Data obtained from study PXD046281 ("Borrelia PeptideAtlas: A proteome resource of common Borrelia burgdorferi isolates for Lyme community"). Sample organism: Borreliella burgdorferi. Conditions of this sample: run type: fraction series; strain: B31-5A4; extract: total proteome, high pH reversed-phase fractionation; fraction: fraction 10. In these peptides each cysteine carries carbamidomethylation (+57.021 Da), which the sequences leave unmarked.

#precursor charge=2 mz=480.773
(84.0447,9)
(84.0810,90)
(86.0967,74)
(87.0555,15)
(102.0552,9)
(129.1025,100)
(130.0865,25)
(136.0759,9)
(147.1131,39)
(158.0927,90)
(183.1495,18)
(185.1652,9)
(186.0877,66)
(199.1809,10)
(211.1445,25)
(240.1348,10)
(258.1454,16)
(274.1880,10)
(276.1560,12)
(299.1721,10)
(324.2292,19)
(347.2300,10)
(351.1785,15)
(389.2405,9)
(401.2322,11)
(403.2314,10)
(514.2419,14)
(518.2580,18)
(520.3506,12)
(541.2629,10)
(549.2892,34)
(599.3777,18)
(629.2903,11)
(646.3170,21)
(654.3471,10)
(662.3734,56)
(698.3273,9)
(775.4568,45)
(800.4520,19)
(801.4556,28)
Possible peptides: none found
Observed mass: 959.531 Da